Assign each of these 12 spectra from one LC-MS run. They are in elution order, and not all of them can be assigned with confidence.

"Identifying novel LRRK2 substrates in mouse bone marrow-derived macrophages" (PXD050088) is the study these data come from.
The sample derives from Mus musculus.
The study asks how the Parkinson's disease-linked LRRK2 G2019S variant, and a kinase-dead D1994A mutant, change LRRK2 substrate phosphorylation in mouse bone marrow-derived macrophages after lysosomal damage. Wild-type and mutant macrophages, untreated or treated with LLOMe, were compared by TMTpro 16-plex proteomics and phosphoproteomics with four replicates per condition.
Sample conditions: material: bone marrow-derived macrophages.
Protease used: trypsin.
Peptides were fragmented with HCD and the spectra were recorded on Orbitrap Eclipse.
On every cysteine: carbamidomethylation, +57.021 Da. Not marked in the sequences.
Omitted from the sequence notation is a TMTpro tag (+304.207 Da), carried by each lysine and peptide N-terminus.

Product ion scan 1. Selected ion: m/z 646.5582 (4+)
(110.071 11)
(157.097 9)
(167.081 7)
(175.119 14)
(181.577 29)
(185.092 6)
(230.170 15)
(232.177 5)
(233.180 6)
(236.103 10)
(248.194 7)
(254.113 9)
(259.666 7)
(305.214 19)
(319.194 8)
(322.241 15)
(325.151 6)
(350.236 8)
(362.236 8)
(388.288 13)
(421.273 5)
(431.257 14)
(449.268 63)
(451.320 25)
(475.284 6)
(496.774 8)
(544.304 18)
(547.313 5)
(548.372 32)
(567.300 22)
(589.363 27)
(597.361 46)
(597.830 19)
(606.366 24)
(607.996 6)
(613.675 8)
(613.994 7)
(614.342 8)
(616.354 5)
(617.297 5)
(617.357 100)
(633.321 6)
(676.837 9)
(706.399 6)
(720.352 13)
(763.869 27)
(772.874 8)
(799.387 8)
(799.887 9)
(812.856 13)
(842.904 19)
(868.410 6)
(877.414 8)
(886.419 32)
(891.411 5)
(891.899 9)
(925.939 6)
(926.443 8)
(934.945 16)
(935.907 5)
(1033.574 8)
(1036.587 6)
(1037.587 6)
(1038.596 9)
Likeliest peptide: GSPAPSSASSSASDLSRS(ph)PAHSR
Posterior probability: 75%
Also possible: GSPAPSSASSSASDLS(ph)RSPAHSR 15%
The doubt is over which residue is modified.
Protein's organism: Mus musculus | Measured neutral mass: 2582.204 Da
What each peak is under the best match: 110.071 -> imm. H, 157.097 -> int. SP-CO, 167.081 -> int. SP-H2O, 175.119 -> y1, 185.092 -> int. SP, 305.214 -> tag ion, 362.236 -> b1, 421.273 -> a2, 431.257 -> b2-H2O, 449.268 -> b2, 496.774 -> y9-H3PO4 2+, 567.300 -> y5, 589.363 -> a4, 617.357 -> b4, 633.321 -> y12-H3PO4 2+, 676.837 -> y13-H3PO4 2+, 720.352 -> y14-H3PO4 2+, 763.869 -> y15-H3PO4 2+, 799.387 -> y16-H3PO4 2+, 799.887 -> y16-H3PO4 2+ isotope, 812.856 -> y15 2+, 842.904 -> y17-H3PO4 2+, 886.419 -> y18-H3PO4 2+, 891.899 -> y17 2+, 934.945 -> y19-H3PO4 2+

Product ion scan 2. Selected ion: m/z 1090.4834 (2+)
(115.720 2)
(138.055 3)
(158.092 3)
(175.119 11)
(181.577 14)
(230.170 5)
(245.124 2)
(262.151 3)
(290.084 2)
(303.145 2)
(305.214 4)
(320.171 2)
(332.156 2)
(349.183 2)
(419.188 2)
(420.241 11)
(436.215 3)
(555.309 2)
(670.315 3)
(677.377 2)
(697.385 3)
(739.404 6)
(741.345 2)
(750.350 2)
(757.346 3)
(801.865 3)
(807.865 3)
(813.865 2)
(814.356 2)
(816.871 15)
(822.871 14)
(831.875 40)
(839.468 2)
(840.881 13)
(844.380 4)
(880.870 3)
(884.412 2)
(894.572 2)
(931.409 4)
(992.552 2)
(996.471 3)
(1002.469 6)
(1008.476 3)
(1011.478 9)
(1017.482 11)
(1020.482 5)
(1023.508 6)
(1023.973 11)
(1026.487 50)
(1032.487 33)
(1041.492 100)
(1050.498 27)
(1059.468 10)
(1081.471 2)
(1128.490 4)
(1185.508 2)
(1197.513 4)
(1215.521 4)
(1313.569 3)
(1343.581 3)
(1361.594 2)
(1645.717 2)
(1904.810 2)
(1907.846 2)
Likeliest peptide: DYRQSS(ph)GASSSSFSSSR
Posterior probability: 85%
Also possible: DYRQS(ph)SGASSSSFSSSR 10%
The doubt is over which residue is modified.
Monoisotopic mass: 2178.9504 Da | Bond coverage: 11 of 16 | Protein's organism: Mus musculus | Measured neutral mass: 2178.952 Da
What each peak is under the best match: 158.092 -> y1-NH3, 175.119 -> y1, 245.124 -> y2-NH3, 262.151 -> y2, 305.214 -> tag ion, 320.171 -> int. YR, 332.156 -> y3-NH3, 349.183 -> y3, 419.188 -> y4-NH3, 420.241 -> b1, 436.215 -> y4, 555.309 -> a2, 670.315 -> y6, 739.404 -> b3, 750.350 -> b12-H3PO4 2+, 757.346 -> y7, 831.875 -> y16-H3PO4 2+, 844.380 -> y8, 880.870 -> y16 2+, 931.409 -> y9, 1023.508 -> b6-H3PO4, 1041.492 -> precursor-H3PO4 2+, 1059.468 -> y11, 1081.471 -> precursor-H2O 2+, 1128.490 -> y12-H3PO4, 1215.521 -> y13-H3PO4, 1343.581 -> y14-H3PO4

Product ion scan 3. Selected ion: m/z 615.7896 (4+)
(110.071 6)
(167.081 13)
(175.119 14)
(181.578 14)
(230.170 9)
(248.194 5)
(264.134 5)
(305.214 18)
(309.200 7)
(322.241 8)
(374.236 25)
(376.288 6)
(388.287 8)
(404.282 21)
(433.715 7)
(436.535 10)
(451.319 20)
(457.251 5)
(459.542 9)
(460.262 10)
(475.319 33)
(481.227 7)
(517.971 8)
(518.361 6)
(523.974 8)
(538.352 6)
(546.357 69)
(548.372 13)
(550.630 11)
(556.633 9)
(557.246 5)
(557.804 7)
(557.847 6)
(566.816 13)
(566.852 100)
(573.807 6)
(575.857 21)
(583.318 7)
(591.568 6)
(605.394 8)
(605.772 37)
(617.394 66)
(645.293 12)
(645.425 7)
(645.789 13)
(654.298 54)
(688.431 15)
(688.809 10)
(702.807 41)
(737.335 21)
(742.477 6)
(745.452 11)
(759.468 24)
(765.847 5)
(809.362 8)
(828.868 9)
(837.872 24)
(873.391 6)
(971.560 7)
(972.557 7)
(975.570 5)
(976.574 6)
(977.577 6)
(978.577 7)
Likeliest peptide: VAAAAGSGPS(ph)PPCSPGHDRER
Posterior probability: 99%
Monoisotopic mass: 2459.1338 Da | Bond coverage: 12 of 20 | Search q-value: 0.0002 | Protein's organism: Mus musculus | Measured neutral mass: 2459.129 Da
What each peak is: 110.071 -> imm. H, 175.119 -> y1, 305.214 -> tag ion, 376.288 -> a1, 404.282 -> b1, 433.715 -> y7 2+, 436.535 -> y11 3+, 460.262 -> y3, 475.319 -> b2, 518.361 -> a3, 546.357 -> b3, 557.246 -> y9 2+, 605.772 -> y10 2+, 617.394 -> b4, 645.293 -> y11-H2O 2+, 645.789 -> y11-NH3 2+, 654.298 -> y11 2+, 688.431 -> b5, 688.809 -> y12-H3PO4 2+, 737.335 -> y13-H3PO4 2+, 745.452 -> b6, 765.847 -> y14-H3PO4 2+, 809.362 -> y15-H3PO4 2+, 837.872 -> y16-H3PO4 2+, 873.391 -> y17-H3PO4 2+

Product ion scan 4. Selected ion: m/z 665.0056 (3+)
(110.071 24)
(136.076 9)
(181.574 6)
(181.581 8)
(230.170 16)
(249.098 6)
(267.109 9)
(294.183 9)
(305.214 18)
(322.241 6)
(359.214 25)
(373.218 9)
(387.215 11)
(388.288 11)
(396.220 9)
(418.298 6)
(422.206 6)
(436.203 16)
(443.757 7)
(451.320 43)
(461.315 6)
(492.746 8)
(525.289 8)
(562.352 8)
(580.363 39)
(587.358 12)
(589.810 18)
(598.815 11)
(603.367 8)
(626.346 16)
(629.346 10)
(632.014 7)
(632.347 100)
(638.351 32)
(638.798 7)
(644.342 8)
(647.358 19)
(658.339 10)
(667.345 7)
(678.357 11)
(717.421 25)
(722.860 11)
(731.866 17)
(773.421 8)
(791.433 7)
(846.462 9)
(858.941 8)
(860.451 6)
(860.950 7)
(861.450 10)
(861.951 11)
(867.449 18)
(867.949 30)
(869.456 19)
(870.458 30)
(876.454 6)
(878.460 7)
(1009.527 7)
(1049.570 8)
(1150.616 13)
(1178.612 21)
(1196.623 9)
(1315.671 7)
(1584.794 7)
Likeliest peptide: RGS(ph)GELYEHEK
Posterior probability: 99%
Monoisotopic mass: 1991.9963 Da | Bond coverage: 7 of 10 | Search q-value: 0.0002 | Measured neutral mass: 1991.995 Da
What each peak is: 110.071 -> imm. H, 136.076 -> imm. Y, 249.098 -> int. EH-H2O, 267.109 -> int. EH, 294.183 -> b3-H3PO4 2+, 305.214 -> tag ion, 359.214 -> y3 2+, 387.215 -> b5-H3PO4 2+, 436.203 -> b5 2+, 443.757 -> b6-H3PO4 2+, 451.320 -> y1, 461.315 -> b1, 492.746 -> b6 2+, 525.289 -> b7-H3PO4 2+, 562.352 -> y2-H2O, 580.363 -> y2, 587.358 -> b3-H3PO4, 589.810 -> b8-H3PO4 2+, 632.347 -> precursor-H3PO4 3+, 638.798 -> b8 2+, 658.339 -> b9-H3PO4 2+, 717.421 -> y3, 722.860 -> b10-H3PO4 2+, 773.421 -> b5-H3PO4, 846.462 -> y4, 1009.527 -> y5, 1049.570 -> b7-H3PO4, 1178.612 -> b8-H3PO4, 1315.671 -> b9-H3PO4

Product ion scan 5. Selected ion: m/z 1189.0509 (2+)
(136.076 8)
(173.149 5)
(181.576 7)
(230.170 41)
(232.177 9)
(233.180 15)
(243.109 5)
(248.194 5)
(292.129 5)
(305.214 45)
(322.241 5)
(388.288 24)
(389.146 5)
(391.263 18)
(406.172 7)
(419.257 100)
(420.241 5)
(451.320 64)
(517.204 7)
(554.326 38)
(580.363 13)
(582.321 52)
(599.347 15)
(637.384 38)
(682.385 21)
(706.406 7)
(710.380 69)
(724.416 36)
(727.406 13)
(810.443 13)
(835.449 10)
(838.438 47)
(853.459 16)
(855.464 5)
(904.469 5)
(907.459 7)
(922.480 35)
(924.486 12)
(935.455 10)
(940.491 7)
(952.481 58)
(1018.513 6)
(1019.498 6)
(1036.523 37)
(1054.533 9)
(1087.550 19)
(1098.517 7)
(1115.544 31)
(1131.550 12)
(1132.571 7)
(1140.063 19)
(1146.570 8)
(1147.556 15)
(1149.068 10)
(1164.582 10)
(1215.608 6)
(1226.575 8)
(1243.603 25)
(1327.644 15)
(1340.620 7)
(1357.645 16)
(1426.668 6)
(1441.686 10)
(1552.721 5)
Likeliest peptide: NYQQNYQNS(ph)ESGEK
Posterior probability: 99%
Monoisotopic mass: 2376.0880 Da | Bond coverage: 13 of 13 | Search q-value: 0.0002 | Protein's organism: Mus musculus | Measured neutral mass: 2376.087 Da
What each peak is: 136.076 -> imm. Y, 243.109 -> int. QN, 292.129 -> int. YQ, 305.214 -> tag ion, 391.263 -> a1, 406.172 -> int. QNY, 419.257 -> b1, 451.320 -> y1, 554.326 -> a2, 580.363 -> y2, 582.321 -> b2, 637.384 -> y3, 682.385 -> a3, 706.406 -> y4-H2O, 710.380 -> b3, 724.416 -> y4, 810.443 -> a4, 835.449 -> y5-H2O, 838.438 -> b4, 853.459 -> y5, 922.480 -> y6-H3PO4, 924.486 -> a5, 935.455 -> b5-NH3, 952.481 -> b5, 1036.523 -> y7-H3PO4, 1087.550 -> a6, 1098.517 -> b6-NH3, 1115.544 -> b6, 1140.063 -> precursor-H3PO4 2+, 1164.582 -> y8-H3PO4, 1215.608 -> a7, 1226.575 -> b7-NH3, 1243.603 -> b7, 1327.644 -> y9-H3PO4, 1340.620 -> b8-NH3, 1357.645 -> b8, 1426.668 -> b9-H3PO4, 1441.686 -> y10-H3PO4

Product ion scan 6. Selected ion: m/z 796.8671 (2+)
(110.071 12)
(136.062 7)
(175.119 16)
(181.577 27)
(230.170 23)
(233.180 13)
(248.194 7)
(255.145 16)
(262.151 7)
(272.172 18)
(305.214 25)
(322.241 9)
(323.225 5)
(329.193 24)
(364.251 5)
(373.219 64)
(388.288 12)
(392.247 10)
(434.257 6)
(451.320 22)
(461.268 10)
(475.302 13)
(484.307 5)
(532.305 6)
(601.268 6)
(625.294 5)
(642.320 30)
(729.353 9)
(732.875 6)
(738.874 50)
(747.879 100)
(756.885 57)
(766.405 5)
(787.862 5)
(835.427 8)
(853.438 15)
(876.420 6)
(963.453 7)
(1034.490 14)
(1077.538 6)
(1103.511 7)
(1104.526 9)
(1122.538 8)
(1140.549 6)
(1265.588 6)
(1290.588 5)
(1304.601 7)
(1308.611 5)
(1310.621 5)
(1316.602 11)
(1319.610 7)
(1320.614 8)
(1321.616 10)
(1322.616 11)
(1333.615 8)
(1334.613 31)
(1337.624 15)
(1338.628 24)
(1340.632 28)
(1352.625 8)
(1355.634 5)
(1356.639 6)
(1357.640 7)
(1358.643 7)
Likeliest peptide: SS(ph)ASFSPGDTPR
Posterior probability: 99%
Monoisotopic mass: 1591.7204 Da | Bond coverage: 9 of 11 | Protein's organism: Mus musculus | Measured neutral mass: 1591.720 Da
What each peak is: 175.119 -> y1, 255.145 -> y2-NH3, 272.172 -> y2, 305.214 -> tag ion, 364.251 -> a1, 373.219 -> y3, 392.247 -> b1, 461.268 -> b2-H3PO4, 532.305 -> b3-H3PO4, 625.294 -> y6-NH3, 642.320 -> y6, 729.353 -> y7, 747.879 -> precursor-H3PO4 2+, 766.405 -> b5-H3PO4, 787.862 -> precursor-H2O 2+, 853.438 -> b6-H3PO4, 876.420 -> y8, 963.453 -> y9, 1034.490 -> y10, 1103.511 -> y11-H3PO4, 1122.538 -> b9-H3PO4

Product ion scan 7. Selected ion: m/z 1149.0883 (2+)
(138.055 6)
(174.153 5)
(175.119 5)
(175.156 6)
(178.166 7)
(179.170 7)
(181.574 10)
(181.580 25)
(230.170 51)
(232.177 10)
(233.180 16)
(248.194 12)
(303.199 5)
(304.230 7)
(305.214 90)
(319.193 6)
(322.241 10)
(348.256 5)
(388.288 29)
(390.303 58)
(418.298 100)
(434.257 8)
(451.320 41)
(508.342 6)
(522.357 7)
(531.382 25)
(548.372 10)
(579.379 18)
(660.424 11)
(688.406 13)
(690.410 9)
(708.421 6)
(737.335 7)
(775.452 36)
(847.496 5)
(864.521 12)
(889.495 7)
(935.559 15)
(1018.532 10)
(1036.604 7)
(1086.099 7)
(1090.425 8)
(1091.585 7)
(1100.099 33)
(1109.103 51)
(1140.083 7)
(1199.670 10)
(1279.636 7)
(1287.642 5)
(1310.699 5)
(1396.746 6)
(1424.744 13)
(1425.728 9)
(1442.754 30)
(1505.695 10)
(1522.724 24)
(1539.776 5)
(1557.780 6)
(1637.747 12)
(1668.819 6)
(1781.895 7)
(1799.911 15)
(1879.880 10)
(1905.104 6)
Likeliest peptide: IIEDNEYT(ph)AREGAK
Posterior probability: 95%
Monoisotopic mass: 2296.1597 Da | Bond coverage: 12 of 13 | Measured neutral mass: 2296.162 Da
What each peak is: 305.214 -> tag ion, 390.303 -> a1, 418.298 -> b1, 451.320 -> y1, 522.357 -> y2, 531.382 -> b2, 579.379 -> y3, 660.424 -> b3, 690.410 -> y4-H2O, 708.421 -> y4, 775.452 -> b4, 847.496 -> y5-NH3, 864.521 -> y5, 889.495 -> b5, 935.559 -> y6, 1018.532 -> b6, 1100.099 -> precursor-H3PO4 2+, 1140.083 -> precursor-H2O 2+, 1279.636 -> y8, 1310.699 -> y9-H3PO4, 1424.744 -> y10-H3PO4, 1505.695 -> y10-NH3, 1522.724 -> y10, 1539.776 -> y11-H3PO4, 1637.747 -> y11, 1668.819 -> y12-H3PO4, 1781.895 -> y13-H3PO4, 1879.880 -> y13

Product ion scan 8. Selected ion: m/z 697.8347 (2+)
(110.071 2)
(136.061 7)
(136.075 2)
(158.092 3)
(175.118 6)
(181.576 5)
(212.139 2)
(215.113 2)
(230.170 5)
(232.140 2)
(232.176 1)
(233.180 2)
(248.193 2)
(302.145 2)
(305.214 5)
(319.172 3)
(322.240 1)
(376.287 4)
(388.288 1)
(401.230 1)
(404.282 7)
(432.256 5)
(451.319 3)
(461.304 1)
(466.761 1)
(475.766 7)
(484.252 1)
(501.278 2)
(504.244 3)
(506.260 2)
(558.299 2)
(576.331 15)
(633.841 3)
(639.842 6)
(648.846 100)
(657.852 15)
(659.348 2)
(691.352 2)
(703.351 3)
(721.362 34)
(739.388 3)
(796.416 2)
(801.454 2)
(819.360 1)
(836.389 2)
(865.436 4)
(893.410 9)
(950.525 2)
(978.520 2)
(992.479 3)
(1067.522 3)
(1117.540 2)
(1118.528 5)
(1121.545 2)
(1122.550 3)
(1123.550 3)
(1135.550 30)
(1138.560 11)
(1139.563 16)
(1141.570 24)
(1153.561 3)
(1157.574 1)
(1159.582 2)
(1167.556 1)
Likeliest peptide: VGDYGS(ph)LSGR
Posterior probability: 99%
Monoisotopic mass: 1393.6564 Da | Bond coverage: 9 of 9 | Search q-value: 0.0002 | Protein's organism: Mus musculus | Measured neutral mass: 1393.655 Da
What each peak is: 136.075 -> imm. Y, 158.092 -> y1-NH3, 175.118 -> y1, 215.113 -> y2-NH3, 232.140 -> y2, 302.145 -> y3-NH3, 305.214 -> tag ion, 319.172 -> y3, 376.287 -> a1, 404.282 -> b1, 432.256 -> y4, 461.304 -> b2, 501.278 -> y5-H3PO4, 558.299 -> y6-H3PO4, 576.331 -> b3, 648.846 -> precursor-H3PO4 2+, 721.362 -> y7-H3PO4, 739.388 -> b4, 796.416 -> b5, 836.389 -> y8-H3PO4, 865.436 -> b6-H3PO4, 893.410 -> y9-H3PO4, 978.520 -> b7-H3PO4

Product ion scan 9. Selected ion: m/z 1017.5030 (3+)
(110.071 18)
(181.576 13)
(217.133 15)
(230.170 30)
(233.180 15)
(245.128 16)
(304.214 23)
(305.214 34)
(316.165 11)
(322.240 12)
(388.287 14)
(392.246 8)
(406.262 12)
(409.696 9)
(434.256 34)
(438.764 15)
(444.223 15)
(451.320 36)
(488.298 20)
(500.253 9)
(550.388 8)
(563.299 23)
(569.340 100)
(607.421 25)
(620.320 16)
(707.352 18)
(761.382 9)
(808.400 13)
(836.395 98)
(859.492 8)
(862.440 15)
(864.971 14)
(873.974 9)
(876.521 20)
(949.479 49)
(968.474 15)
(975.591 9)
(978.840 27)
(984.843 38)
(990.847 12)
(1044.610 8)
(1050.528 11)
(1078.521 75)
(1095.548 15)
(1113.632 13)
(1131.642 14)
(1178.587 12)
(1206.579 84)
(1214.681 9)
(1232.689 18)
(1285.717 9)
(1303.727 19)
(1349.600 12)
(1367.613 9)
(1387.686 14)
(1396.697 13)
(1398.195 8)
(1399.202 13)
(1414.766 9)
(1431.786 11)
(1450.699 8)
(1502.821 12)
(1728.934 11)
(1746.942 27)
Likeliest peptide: EEGSELEQPFAQATSS(ph)VGPDRK
Posterior probability: 90%
Also possible: EEGSELEQPFAQATS(ph)SVGPDRK 5%
The doubt is over which residue is modified.
Monoisotopic mass: 3049.4891 Da | Bond coverage: 13 of 21 | Measured neutral mass: 3049.487 Da
What each peak is under the best match: 217.133 -> int. PF-CO, 245.128 -> int. PF, 304.214 -> y2 2+, 305.214 -> tag ion, 316.165 -> int. PFA, 406.262 -> a1, 434.256 -> b1, 438.764 -> y5 2+, 444.223 -> int. QPFA, 451.320 -> y1, 488.298 -> y6 2+, 563.299 -> b2, 607.421 -> y2, 620.320 -> b3, 707.352 -> b4, 808.400 -> a5, 836.395 -> b5, 859.492 -> y5-NH3, 873.974 -> y14-H3PO4 2+, 876.521 -> y5, 949.479 -> b6, 975.591 -> y6, 984.843 -> precursor-H3PO4 3+, 1044.610 -> y7-H3PO4, 1050.528 -> a7, 1078.521 -> b7, 1131.642 -> y8-H3PO4, 1178.587 -> a8, 1206.579 -> b8, 1232.689 -> y9-H3PO4, 1303.727 -> y10-H3PO4, 1431.786 -> y11-H3PO4, 1450.699 -> b10, 1502.821 -> y12-H3PO4, 1746.942 -> y14-H3PO4

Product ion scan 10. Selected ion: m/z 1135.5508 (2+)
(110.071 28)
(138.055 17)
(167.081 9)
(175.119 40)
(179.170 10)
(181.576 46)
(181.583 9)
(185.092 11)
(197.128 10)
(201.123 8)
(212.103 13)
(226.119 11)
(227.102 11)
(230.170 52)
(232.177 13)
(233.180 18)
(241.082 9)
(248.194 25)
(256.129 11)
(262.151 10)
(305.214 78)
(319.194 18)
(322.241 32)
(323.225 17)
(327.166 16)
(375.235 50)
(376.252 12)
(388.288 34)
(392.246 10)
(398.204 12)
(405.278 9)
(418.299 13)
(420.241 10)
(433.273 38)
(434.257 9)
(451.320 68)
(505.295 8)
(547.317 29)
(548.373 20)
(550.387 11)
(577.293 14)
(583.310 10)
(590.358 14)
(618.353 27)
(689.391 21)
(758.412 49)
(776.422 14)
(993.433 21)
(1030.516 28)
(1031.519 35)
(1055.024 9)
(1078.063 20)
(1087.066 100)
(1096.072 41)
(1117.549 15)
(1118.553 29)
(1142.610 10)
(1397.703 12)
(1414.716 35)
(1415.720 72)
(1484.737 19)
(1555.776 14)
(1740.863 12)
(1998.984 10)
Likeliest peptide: QNAAS(ph)PSLSPGGLESDLSR
Posterior probability: 98%
Monoisotopic mass: 2269.0912 Da | Bond coverage: 11 of 18 | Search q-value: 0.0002 | Protein's organism: Mus musculus | Measured neutral mass: 2269.087 Da
What each peak is: 175.119 -> y1, 212.103 -> int. PGG, 262.151 -> y2, 305.214 -> tag ion, 375.235 -> y3, 405.278 -> a1, 433.273 -> b1, 547.317 -> b2, 577.293 -> y5, 590.358 -> a3, 618.353 -> b3, 689.391 -> b4, 758.412 -> b5-H3PO4, 1030.516 -> y10, 1031.519 -> y10 isotope, 1117.549 -> y11, 1142.610 -> b9-H3PO4, 1397.703 -> y14-NH3, 1414.716 -> y14

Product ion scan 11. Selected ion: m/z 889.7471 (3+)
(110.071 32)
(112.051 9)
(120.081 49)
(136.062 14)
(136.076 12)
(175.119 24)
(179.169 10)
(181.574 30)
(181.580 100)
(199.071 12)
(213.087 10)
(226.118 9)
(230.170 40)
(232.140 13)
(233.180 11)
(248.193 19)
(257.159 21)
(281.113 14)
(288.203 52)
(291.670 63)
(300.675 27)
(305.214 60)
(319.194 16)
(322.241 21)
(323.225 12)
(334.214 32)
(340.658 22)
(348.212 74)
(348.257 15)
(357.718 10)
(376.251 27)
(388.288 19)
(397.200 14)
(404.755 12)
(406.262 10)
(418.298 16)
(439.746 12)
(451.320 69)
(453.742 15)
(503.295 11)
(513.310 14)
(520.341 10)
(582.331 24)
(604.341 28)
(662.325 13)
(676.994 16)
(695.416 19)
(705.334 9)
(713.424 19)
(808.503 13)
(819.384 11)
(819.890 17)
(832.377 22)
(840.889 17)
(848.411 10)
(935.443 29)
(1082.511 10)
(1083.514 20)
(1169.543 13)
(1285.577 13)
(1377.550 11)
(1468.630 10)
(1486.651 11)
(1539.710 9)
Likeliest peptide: AHS(ph)LLFENSDSFSEDTGTLGR
Posterior probability: 99%
Monoisotopic mass: 2666.2186 Da | Bond coverage: 13 of 20 | Protein's organism: Mus musculus | Measured neutral mass: 2666.219 Da
What each peak is: 110.071 -> imm. H, 120.081 -> imm. F, 175.119 -> y1, 232.140 -> y2, 257.159 -> b2 2+, 291.670 -> b3-H3PO4 2+, 305.214 -> tag ion, 340.658 -> b3 2+, 348.212 -> b4-H3PO4 2+, 348.257 -> a1, 376.251 -> b1, 397.200 -> b4 2+, 404.755 -> b5-H3PO4 2+, 453.742 -> b5 2+, 503.295 -> y5, 513.310 -> b2, 582.331 -> b3-H3PO4, 604.341 -> y6, 695.416 -> b4-H3PO4, 808.503 -> b5-H3PO4, 848.411 -> y8, 935.443 -> y9, 1082.511 -> y10, 1169.543 -> y11, 1468.630 -> y14-NH3

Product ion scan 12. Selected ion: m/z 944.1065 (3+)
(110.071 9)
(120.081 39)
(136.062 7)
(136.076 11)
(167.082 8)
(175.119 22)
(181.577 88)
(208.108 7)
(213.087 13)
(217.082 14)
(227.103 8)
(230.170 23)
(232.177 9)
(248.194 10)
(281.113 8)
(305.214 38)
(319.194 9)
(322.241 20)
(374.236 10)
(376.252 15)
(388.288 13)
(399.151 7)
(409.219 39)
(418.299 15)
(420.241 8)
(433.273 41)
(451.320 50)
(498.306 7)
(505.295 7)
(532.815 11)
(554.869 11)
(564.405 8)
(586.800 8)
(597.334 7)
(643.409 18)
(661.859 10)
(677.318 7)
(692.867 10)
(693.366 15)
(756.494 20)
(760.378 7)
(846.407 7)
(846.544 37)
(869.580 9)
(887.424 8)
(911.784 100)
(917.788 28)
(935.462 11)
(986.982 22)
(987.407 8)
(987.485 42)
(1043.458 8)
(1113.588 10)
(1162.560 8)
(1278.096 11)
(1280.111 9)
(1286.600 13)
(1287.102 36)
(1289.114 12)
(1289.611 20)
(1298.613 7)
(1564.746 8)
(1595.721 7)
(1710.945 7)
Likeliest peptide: AES(ph)ADSLGSEDRDLLYSIDAYR
Posterior probability: 85%
Also possible: another sequence or form 15%
Monoisotopic mass: 2829.3031 Da | Bond coverage: 8 of 21 | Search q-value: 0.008 | Protein's organism: Mus musculus | Measured neutral mass: 2829.298 Da
What each peak is: 136.076 -> imm. Y, 175.119 -> y1, 305.214 -> tag ion, 376.252 -> b1, 409.219 -> y3, 505.295 -> b2, 692.867 -> y11 2+, 693.366 -> y11 2+ isotope, 760.378 -> b5-H3PO4, 887.424 -> y7, 986.982 -> y17 2+, 987.485 -> y17 2+ isotope, 1113.588 -> y9, 1162.560 -> b19-H3PO4 2+